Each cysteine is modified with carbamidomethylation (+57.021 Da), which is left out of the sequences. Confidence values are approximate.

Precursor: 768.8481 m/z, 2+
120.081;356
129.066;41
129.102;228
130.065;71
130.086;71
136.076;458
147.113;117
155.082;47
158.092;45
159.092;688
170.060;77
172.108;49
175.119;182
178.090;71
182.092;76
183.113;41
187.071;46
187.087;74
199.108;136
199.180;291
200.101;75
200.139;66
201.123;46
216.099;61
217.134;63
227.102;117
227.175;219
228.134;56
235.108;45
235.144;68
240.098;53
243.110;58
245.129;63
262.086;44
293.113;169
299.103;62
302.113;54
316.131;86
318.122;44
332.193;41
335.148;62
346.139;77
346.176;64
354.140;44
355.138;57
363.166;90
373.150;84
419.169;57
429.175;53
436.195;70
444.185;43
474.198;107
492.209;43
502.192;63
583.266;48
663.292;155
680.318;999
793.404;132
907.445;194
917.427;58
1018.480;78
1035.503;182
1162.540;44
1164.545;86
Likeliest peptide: ADWEQNIPFTCR
Assignment confidence: near certain
Modifications: only the fixed ones
Error: -0.7 ppm
Explained intensity: 57%
Measured neutral mass: 1535.682 Da
Stretches of unproven order: A1-D2
Fragment annotation: 175.119 is y1; 335.148 is y2; 436.195 is y3; 583.266 is y4; 680.318 is y5; 793.404 is y6; 907.445 is y7; 1035.503 is y8; 1164.545 is y9; 187.071 is b2; 373.150 is b3; 502.192 is b4; 158.092 is y1-17; 318.122 is y2-17; 419.169 is y3-17; 663.292 is y5-17; 1018.480 is y8-17; 355.138 is b3-18; 474.198 is a4; 200.139 is int. NI-28; 217.134 is int. PF-28; 228.134 is int. NI; 243.110 is int. QN; 245.129 is int. PF; 262.086 is int. TC; 302.113 is int. DW; 316.131 is int. WE; 346.176 is int. PFT; 444.185 is int. WEQ; 120.081 is F immonium; 159.092 is W immonium

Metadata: Proteins were subjected to digestion with trypsin. Mass spectrometer used: Q Exactive.